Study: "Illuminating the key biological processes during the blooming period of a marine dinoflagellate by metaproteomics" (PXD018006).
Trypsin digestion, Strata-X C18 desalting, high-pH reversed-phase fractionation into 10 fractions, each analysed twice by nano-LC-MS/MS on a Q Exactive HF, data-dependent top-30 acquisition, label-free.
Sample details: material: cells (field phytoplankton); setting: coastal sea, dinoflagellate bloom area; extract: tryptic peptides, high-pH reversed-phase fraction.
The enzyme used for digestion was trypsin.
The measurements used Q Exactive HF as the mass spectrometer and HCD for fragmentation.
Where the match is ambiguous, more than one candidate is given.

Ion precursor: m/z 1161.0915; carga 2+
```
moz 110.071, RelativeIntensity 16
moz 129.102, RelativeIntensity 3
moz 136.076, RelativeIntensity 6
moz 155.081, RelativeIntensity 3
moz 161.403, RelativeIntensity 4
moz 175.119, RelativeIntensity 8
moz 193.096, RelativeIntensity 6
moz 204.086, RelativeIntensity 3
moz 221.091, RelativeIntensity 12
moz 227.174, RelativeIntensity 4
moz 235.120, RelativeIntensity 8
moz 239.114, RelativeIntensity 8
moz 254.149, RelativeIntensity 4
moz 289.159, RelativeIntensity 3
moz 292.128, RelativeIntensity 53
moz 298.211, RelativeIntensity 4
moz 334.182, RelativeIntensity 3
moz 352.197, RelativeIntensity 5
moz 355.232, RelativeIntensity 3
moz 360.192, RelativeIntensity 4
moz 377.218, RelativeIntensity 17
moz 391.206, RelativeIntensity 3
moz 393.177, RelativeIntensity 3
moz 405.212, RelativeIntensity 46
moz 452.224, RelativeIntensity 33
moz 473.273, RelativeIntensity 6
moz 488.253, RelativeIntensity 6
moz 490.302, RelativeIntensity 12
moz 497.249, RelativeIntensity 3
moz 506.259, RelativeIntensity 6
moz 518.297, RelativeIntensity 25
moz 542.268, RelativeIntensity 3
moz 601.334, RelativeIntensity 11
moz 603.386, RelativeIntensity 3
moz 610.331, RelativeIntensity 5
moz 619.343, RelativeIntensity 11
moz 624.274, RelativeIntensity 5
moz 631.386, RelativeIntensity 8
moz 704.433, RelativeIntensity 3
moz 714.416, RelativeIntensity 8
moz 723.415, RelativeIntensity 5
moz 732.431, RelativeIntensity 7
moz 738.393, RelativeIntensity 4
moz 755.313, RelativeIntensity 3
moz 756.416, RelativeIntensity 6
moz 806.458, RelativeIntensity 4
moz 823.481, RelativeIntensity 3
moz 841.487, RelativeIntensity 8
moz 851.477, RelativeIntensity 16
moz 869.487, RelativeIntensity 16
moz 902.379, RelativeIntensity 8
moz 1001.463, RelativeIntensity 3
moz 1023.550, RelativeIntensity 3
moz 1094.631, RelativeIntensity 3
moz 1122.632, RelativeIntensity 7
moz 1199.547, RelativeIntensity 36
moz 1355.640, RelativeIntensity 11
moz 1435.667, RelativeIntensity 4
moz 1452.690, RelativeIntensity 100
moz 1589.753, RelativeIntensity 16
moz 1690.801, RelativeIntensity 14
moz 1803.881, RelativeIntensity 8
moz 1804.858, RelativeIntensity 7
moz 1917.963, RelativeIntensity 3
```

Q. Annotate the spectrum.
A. 175.119 y1 +R, 289.159 y2 +N, 452.224 y3 +Y, 624.274 y5 +GD, 755.313 y6 +M, 902.379 y7 +F, 1199.547 y10 +PTV, 1355.640 y12 +GV, 1452.690 y13 +P, 1589.753 y14 +H, 1690.801 y15 +T, 1803.881 y16 +L, 221.091 b2 +GY, 292.128 b3 +A, 405.212 b4 +I, 518.297 b5 +I, 631.386 b6 +L, 732.431 b7 +T, 869.487 b8 +H, 1023.550 b10 +PG, 1122.632 b11 +V, 1435.667 y13-NH3, 714.416 b7-H2O, 851.477 b8-H2O, 601.334 b12-H2O++, 193.096 a2, 377.218 a4, 490.302 a5, 603.386 a6, 704.433 a7, 841.487 a8, 1094.631 a11, 155.081 PG internal, 227.174 II internal, 235.120 HP internal, 239.114 TH internal, 254.149 PGV internal, 298.211 AII internal, 352.197 LTH internal, 391.206 HPGV internal, 110.071 immonium H, 136.076 immonium Y

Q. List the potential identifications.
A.
* GYAIILTHPGVPTVFMGDYNR - 99%

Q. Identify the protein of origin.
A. Fibronectin type-III domain-containing protein (PCOR1329_LOCUS52719, A0ABN9UXX3, Prorocentrum cordatum), residues 3361 to 3381.

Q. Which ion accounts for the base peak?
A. m/z 1452.690 is assigned as y13, that is, the last 13 residues (PGVPTVFMGDYNR), charge 1+.

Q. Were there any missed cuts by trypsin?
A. Missed sites: 0.